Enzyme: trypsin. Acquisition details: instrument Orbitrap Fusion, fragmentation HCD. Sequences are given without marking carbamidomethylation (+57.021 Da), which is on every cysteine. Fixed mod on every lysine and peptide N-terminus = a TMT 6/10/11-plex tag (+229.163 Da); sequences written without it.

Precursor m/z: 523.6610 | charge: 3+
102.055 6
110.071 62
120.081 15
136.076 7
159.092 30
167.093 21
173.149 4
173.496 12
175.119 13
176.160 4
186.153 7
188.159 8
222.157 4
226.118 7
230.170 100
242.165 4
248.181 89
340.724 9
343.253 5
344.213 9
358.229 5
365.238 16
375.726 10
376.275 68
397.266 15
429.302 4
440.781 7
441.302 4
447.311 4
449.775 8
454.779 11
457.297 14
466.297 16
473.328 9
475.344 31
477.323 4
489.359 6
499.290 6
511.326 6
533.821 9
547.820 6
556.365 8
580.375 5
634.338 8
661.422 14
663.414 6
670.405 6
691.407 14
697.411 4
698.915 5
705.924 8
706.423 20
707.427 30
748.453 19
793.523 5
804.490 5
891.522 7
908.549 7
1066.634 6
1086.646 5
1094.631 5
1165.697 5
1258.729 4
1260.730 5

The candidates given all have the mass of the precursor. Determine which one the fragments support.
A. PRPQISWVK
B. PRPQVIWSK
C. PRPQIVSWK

Answer: A
Totals of matched b and y ions: 11 for A, 4 for B and 5 for C.

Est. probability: 99%
Matched peaks:
ion	m/z
whole tag	230.170
y1	376.275
y2	475.344
W immonium	159.092
y4	748.453
b2-NH3	466.297
b4-NH3	691.407
y3	661.422
b6²⁺	454.779
b6	908.549
b6-NH3	891.522
b7²⁺	547.820
a7	1066.634
b3	580.375
b7	1094.631
y7	1086.646
b5-NH3	804.490
b2²⁺	242.165